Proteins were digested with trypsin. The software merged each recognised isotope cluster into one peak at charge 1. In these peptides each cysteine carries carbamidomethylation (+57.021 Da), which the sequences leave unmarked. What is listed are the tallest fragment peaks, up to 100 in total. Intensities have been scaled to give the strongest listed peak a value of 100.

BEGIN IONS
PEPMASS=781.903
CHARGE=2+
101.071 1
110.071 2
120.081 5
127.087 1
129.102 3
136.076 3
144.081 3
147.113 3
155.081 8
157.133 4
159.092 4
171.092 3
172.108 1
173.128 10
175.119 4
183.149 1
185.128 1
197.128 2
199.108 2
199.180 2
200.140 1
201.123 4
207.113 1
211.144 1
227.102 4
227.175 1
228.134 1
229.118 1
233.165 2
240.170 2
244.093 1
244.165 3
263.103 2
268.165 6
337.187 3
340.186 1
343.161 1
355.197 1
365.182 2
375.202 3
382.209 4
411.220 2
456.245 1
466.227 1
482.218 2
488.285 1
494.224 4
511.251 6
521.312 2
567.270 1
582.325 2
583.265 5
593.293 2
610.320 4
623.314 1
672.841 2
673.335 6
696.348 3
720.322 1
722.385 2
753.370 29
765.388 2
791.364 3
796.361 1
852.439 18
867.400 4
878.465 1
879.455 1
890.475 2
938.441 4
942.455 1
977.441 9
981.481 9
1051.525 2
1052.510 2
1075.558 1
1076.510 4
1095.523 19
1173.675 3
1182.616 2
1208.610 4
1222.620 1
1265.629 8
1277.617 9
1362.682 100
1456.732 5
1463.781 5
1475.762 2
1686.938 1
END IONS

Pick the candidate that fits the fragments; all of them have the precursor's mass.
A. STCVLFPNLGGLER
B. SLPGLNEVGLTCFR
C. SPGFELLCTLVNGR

The answer is B. The b and y ion matches total 2 for A, 15 for B and 2 for C.

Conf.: very strong
Labelled peaks: 175.119 y1, 482.218 y3, 583.265 y4, 696.348 y5, 753.370 y6, 852.439 y7, 981.481 y8, 1095.523 y9, 1208.610 y10, 1265.629 y11, 1362.682 y12, 1475.762 y13, 201.123 b2, 355.197 b4, 582.325 b6, 672.841 y12-H2O^2, 673.335 y12-NH3^2, 337.187 b4-H2O, 173.128 a2, 127.087 PG-CO internal, 155.081 PG internal, 183.149 LP-CO internal, 200.140 LN-CO internal, 211.144 LP internal, 228.134 LN internal, 229.118 EV internal, 244.093 NE internal, 268.165 LPG internal, 343.161 NEV internal, 382.209 PGLN internal, 456.245 LNEV internal, 511.251 PGLNE internal, 610.320 PGLNEV internal, 120.081 immonium F